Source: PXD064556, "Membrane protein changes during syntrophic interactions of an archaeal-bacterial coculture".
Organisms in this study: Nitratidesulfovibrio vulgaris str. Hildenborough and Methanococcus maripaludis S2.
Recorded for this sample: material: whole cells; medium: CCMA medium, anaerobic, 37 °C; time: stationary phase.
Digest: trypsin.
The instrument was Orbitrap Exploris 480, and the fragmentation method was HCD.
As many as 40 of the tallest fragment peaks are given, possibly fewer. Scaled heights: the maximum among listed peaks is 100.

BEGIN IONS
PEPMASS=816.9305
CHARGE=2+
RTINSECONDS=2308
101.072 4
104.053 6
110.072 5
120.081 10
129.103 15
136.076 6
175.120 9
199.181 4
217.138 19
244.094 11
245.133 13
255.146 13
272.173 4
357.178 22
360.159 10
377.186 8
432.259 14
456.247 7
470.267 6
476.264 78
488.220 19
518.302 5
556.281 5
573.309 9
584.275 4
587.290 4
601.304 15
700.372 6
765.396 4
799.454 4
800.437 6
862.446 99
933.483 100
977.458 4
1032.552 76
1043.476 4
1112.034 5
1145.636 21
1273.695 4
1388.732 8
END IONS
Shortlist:
#1 MLDQLVAPFADASVR, secure, 99%
Modifications: none | Molecular formula: C72H117N19O22S | Mass error: +7.5 ppm | Intensity explained: 73% | Cleavages seen: 9 of 14 | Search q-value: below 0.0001 | Protein match: 3-deoxy-manno-octulosonate cytidylyltransferase (kdsB, Q726J3) | Position in protein: 113-127 | Species: Nitratidesulfovibrio vulgaris | Measured neutral mass: 1631.846 Da | Stretches of unproven order: M1-L2, F9-D11, A12-V14
Fragment matches:
101.072  imm Q
104.053  imm M
120.081  imm F
175.120  y1
217.138  a2
244.094  DQ internal
245.133  b2
357.178  LDQ internal
360.159  b3
432.259  y4
456.247  DQLV internal
488.220  b4
573.309  a5
584.275  b5-NH3
601.304  b5
700.372  b6
765.396  y7
862.446  y8
933.483  y9
1032.552  y10
1145.636  y11
1273.695  y12
1388.732  y13